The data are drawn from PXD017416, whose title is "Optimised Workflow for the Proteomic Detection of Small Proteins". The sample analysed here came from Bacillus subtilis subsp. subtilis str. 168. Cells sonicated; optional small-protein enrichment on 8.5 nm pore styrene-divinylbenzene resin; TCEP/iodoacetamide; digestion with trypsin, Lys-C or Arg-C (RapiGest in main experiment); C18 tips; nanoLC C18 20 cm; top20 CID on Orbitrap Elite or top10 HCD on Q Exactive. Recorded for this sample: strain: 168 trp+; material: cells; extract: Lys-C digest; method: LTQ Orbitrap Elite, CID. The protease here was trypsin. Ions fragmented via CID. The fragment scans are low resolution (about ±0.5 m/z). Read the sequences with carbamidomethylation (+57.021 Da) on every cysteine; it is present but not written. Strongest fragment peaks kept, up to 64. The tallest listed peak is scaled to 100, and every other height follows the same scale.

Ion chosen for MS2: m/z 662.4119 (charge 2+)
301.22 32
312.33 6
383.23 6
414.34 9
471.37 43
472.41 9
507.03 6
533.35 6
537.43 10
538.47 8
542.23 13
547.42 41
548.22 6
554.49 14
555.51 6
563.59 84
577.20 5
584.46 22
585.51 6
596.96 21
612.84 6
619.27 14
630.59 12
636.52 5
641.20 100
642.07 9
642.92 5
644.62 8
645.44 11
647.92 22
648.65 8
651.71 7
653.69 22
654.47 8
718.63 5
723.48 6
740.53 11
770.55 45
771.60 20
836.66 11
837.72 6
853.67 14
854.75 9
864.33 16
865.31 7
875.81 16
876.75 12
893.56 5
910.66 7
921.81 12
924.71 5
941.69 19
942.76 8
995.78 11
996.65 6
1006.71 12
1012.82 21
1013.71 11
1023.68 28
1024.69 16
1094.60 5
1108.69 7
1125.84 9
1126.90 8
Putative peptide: VVIAK[+43.0058]WIGIGPK (prob. 0.90)
Mods: carbamylation on K5
Chemical formula: C64H106N16O14
Theoretical neutral mass: 1322.8074 Da
Bonds covered: 8 of 11
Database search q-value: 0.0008
Species: Bacillus subtilis
Identified fragments:
301.22 32 y3+
312.33 6 b3+
383.23 6 b4+
414.34 9 y4+
471.37 43 y5+
472.41 9 y5+ M+1
507.03 6 y9++
533.35 6 ?
537.43 10 b5-NH3+
538.47 8 ?
542.23 13 ?
547.42 41 ?
548.22 6 ?
554.49 14 b5+
555.51 6 b5+ M+1
563.59 84 y10++
577.20 5 ?
584.46 22 y6+
585.51 6 y6+ M+1
596.96 21 ?
612.84 6 ?
619.27 14 ?
630.59 12 ?
636.52 5 ?
641.20 100 ?
642.07 9 ?
642.92 5 ?
644.62 8 ?
645.44 11 ?
647.92 22 ?
648.65 8 ?
651.71 7 ?
653.69 22 parent-H2O++
654.47 8 ?
718.63 5 ?
723.48 6 b6-NH3+
740.53 11 b6+
770.55 45 y7+
771.60 20 y7+ M+1
836.66 11 b7-NH3+
837.72 6 b7-NH3+ M+1
853.67 14 b7+
854.75 9 b7+ M+1
864.33 16 ?
865.31 7 ?
875.81 16 ?
876.75 12 ?
893.56 5 b8-NH3+
910.66 7 b8+
921.81 12 ?
924.71 5 y8-NH3+
941.69 19 y8+
942.76 8 y8+ M+1
995.78 11 ?
996.65 6 ?
1006.71 12 b9-NH3+
1012.82 21 y9+
1013.71 11 y9+ M+1
1023.68 28 b9+
1024.69 16 b9+ M+1
1094.60 5 ?
1108.69 7 y10-NH3+
1125.84 9 y10+
1126.90 8 ?